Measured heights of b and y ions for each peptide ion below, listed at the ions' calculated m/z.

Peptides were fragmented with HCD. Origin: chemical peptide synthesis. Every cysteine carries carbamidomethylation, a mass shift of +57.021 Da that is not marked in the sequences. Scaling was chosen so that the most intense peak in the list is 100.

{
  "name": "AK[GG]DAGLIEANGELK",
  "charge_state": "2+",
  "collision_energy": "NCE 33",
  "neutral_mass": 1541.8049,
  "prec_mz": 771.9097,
  "MZ": [147.1128, 260.1969, 314.1823, 389.2395, 429.2092, 446.2609, 500.2463, 560.3038, 631.3409, 670.3519, 760.3835, 873.4677, 986.5517, 1043.5731, 1097.5586, 1114.6102, 1229.6372],
  "rel_int": [21.0, 27.0, 26.0, 13.0, 33.0, 26.0, 9.0, 31.0, 51.0, 20.0, 68.0, 63.0, 18.0, 74.0, 7.0, 50.0, 100.0],
  "annotation": ["y1+", "y2+", "b2+", "y3+", "b3+", "y4+", "b4+", "y5+", "y6+", "b6+", "y7+", "y8+", "y9+", "y10+", "b10+", "y11+", "y12+"]
}

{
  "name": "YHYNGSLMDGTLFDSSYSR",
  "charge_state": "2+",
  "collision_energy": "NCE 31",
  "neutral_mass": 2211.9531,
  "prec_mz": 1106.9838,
  "MZ": [175.1190, 262.1510, 301.1295, 425.2143, 464.1928, 512.2463, 578.2358, 599.2784, 635.2573, 714.3053, 722.2892, 835.3734, 861.3737, 956.9227, 966.4138, 974.4578, 1025.4521, 1075.5055, 1081.4408, 1132.5270, 1247.5538, 1352.5940, 1378.5944, 1491.6785, 1499.6624, 1578.7104, 1614.6893, 1635.7319, 1749.7748, 1912.8381],
  "rel_int": [5.0, 3.0, 100.0, 3.0, 34.0, 3.0, 7.0, 40.0, 4.0, 9.0, 5.0, 6.0, 11.0, 1.0, 4.0, 8.0, 18.0, 4.0, 7.0, 51.0, 20.0, 2.0, 23.0, 14.0, 1.0, 9.0, 3.0, 18.0, 24.0, 31.0],
  "annotation": ["y1+", "y2+", "b2+", "y3+", "b3+", "y4+", "b4+", "y5+", "b5+", "y6+", "b6+", "b7+", "y7+", "y17++", "b8+", "y8+", "y18++", "y9+", "b9+", "y10+", "y11+", "b12+", "y12+", "y13+", "b13+", "y14+", "b14+", "y15+", "y16+", "y17+"]
}

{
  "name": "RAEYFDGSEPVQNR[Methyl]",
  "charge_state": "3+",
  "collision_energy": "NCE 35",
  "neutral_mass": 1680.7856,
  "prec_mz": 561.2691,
  "MZ": [189.1346, 228.1455, 303.1775, 314.1823, 357.1881, 391.6770, 431.2361, 520.2514, 530.3045, 627.3573, 667.3198, 756.3999, 782.3468, 839.3682, 843.4319, 900.4534, 926.4003, 1015.4803, 1055.4429],
  "rel_int": [8.0, 1.0, 7.0, 29.0, 14.0, 1.0, 32.0, 35.0, 26.0, 100.0, 18.0, 6.0, 31.0, 21.0, 2.0, 3.0, 11.0, 2.0, 14.0],
  "annotation": ["y1+", "b2+", "y2+", "y5++", "b3+", "b6++", "y3+", "b4+", "y4+", "y5+", "b5+", "y6+", "b6+", "b7+", "y7+", "y8+", "b8+", "y9+", "b9+"]
}